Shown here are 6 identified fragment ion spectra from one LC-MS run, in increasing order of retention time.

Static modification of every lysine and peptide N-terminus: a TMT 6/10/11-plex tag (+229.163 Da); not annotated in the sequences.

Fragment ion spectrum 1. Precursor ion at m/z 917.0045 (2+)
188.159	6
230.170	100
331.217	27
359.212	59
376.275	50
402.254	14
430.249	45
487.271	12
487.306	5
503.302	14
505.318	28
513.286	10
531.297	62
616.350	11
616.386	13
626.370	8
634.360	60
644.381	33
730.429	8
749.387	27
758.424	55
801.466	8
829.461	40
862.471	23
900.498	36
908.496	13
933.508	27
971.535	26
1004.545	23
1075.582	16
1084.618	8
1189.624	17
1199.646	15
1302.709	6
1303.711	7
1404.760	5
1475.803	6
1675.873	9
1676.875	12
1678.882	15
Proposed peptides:
  EATLNAAALDEEK	firm, 99%
Molecular formula: C73[13C]8H135N17[15N]2O28; Calculated mass: 1831.9933 Da
Explained peaks: 230.170 is intact tag; 331.217 is a1; 359.212 is b1; 376.275 is y1; 402.254 is a2; 430.249 is b2; 487.306 is y2-H2O; 503.302 is a3; 505.318 is y2; 513.286 is b3-H2O; 531.297 is b3; 616.350 is y3-H2O; 616.386 is a4; 626.370 is b4-H2O; 634.360 is y3; 644.381 is b4; 730.429 is a5; 749.387 is y4; 758.424 is b5; 801.466 is a6; 829.461 is b6; 862.471 is y5; 900.498 is b7; 908.496 is p-NH3++; 933.508 is y6; 971.535 is b8; 1004.545 is y7; 1075.582 is y8; 1084.618 is b9; 1189.624 is y9; 1199.646 is b10; 1302.709 is y10; 1303.711 is y10 13C

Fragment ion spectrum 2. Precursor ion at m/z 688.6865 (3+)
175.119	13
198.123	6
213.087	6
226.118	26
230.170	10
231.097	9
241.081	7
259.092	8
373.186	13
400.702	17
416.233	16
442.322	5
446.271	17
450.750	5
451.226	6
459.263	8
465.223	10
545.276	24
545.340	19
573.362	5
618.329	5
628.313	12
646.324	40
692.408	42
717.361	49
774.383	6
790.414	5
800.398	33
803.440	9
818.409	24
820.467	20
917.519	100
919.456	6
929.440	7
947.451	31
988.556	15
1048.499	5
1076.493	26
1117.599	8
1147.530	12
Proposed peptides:
  ADETATEEAPQFVSALR	firm, 99%
Molecular formula: C86[13C]4H143N22[15N]O32; Calculated mass: 2063.0374 Da; Species: Drosophila melanogaster
Explained peaks: 175.119 is y1; 198.123 is internal PQ-CO; 213.087 is internal ET-H2O; 226.118 is internal PQ; 230.170 is intact tag; 231.097 is internal ET; 241.081 is internal EE-H2O; 259.092 is internal EE; 373.186 is internal PQF; 416.233 is b2; 446.271 is y4; 450.750 is y8-NH3++; 459.263 is y8++; 545.276 is b3; 545.340 is y5; 618.329 is a4; 628.313 is b4-H2O; 646.324 is b4; 692.408 is y6; 717.361 is b5; 790.414 is a6; 800.398 is b6-H2O; 803.440 is y7-NH3; 818.409 is b6; 820.467 is y7; 917.519 is y8; 919.456 is a7; 929.440 is b7-H2O; 947.451 is b7; 988.556 is y9; 1048.499 is a8; 1076.493 is b8; 1117.599 is y10; 1147.530 is b9

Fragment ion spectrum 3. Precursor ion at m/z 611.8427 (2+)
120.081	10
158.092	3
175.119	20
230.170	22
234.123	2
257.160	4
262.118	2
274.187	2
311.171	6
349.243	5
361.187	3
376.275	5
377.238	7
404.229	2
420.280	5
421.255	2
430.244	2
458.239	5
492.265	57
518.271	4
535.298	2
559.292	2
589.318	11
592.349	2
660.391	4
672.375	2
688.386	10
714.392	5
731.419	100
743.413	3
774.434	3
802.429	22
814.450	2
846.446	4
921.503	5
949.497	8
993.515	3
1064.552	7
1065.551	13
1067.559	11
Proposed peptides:
  FDPVNFVR	firm, 99%
Molecular formula: C55[13C]4H88N13[15N]O14; Calculated mass: 1221.6709 Da; Species: Drosophila melanogaster
Explained peaks: 120.081 is F immonium; 158.092 is y1-NH3; 175.119 is y1; 230.170 is intact tag; 234.123 is internal NF-CO; 257.160 is y2-NH3; 262.118 is internal NF; 274.187 is y2; 311.171 is internal PVN; 349.243 is a1; 361.187 is internal VNF; 377.238 is b1; 404.229 is y3-NH3; 421.255 is y3; 458.239 is internal PVNF; 492.265 is b2; 518.271 is y4-NH3; 535.298 is y4; 589.318 is b3; 660.391 is a4; 688.386 is b4; 714.392 is y6-NH3; 731.419 is y6; 774.434 is a5; 802.429 is b5; 846.446 is y7; 921.503 is a6; 949.497 is b6

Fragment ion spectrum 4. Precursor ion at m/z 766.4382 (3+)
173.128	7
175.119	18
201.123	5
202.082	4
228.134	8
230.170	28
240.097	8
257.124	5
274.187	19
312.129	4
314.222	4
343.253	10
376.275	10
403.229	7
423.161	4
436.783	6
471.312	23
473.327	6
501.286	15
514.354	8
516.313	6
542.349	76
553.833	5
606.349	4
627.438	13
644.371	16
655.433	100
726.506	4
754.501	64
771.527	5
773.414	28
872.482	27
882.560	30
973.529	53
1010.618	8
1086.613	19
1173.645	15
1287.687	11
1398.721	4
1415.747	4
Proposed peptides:
  LQAIVQQNSLTVEQLEVR	firm, 99%
Molecular formula: C97[13C]4H174N27[15N]O32; Calculated mass: 2296.2953 Da; Species: Drosophila melanogaster
Explained peaks: 173.128 is internal SL-CO; 175.119 is y1; 201.123 is internal SL; 202.082 is internal NS; 228.134 is internal VQ; 230.170 is intact tag; 257.124 is internal QQ; 274.187 is y2; 343.253 is b1; 403.229 is y3; 471.312 is b2; 514.354 is a3; 516.313 is y4; 542.349 is b3; 627.438 is a4; 644.371 is y5; 655.433 is b4; 726.506 is a5; 754.501 is b5; 773.414 is y6; 872.482 is y7; 882.560 is b6; 973.529 is y8; 1010.618 is b7; 1086.613 is y9; 1173.645 is y10; 1287.687 is y11; 1398.721 is y12-NH3; 1415.747 is y12

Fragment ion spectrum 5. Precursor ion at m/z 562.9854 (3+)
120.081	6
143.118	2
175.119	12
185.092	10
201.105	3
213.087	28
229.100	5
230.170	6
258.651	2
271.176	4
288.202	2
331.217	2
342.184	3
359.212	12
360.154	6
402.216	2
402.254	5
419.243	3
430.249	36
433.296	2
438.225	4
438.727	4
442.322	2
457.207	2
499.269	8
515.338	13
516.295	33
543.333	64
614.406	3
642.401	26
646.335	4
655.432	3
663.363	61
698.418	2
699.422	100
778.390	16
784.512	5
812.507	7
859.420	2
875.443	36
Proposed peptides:
  EALVGIPDFPMLR	firm, 99%
Molecular formula: C75[13C]4H128N17[15N]O20S; Calculated mass: 1685.9378 Da; Species: Drosophila melanogaster
Explained peaks: 120.081 is F immonium; 175.119 is y1; 185.092 is internal PD-CO; 201.105 is internal PM-CO; 213.087 is internal PD; 229.100 is internal PM; 230.170 is intact tag; 258.651 is y4++; 271.176 is y2-NH3; 288.202 is y2; 331.217 is a1; 342.184 is internal PML; 359.212 is b1; 360.154 is internal PDF; 402.216 is y3-NH3; 402.254 is a2; 419.243 is y3; 430.249 is b2; 438.225 is y7++; 438.727 is y7++ 13C; 457.207 is internal PDFP; 499.269 is y4-NH3; 515.338 is a3; 516.295 is y4; 543.333 is b3; 614.406 is a4; 642.401 is b4; 646.335 is y5-NH3; 663.363 is y5; 699.422 is b5; 778.390 is y6; 784.512 is a6; 812.507 is b6; 875.443 is y7

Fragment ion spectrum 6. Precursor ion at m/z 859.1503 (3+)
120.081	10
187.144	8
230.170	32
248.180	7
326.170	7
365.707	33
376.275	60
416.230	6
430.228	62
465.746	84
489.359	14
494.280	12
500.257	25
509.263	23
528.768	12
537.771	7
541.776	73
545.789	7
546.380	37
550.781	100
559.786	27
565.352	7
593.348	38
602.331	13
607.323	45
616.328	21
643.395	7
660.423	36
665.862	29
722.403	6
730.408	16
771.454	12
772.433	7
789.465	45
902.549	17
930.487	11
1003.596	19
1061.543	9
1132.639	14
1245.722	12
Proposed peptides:
  TYVHEASTLVLETIENGIK	firm, 99%
Molecular formula: C110[13C]8H193N25[15N]2O36; Calculated mass: 2574.4311 Da
Explained peaks: 230.170 is intact tag; 365.707 is b4++; 376.275 is y1; 430.228 is b5++; 465.746 is b6++; 489.359 is y2; 494.280 is b2; 500.257 is b7-H2O++; 509.263 is b7++; 546.380 is y3; 550.781 is b8-H2O++; 559.786 is b8++; 565.352 is a3; 593.348 is b3; 607.323 is b9-H2O++; 616.328 is b9++; 643.395 is y4-NH3; 660.423 is y4; 665.862 is b10++; 722.403 is b11++; 730.408 is b4; 771.454 is y5-H2O; 772.433 is y5-NH3; 789.465 is y5; 902.549 is y6; 930.487 is b6; 1003.596 is y7; 1132.639 is y8; 1245.722 is y9

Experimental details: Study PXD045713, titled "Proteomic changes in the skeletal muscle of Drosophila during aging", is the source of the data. Species: Drosophila melanogaster. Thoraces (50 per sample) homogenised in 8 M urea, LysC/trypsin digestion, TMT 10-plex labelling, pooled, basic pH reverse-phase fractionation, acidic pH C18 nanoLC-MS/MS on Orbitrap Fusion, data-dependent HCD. The sample: run type: fraction series; strain: w1118; material: thorax (skeletal muscle), male; mixed conditions: age 1 week and 8 weeks; fraction: 1. Protease: trypsin. The spectra come from Orbitrap Fusion, and fragmentation was by HCD.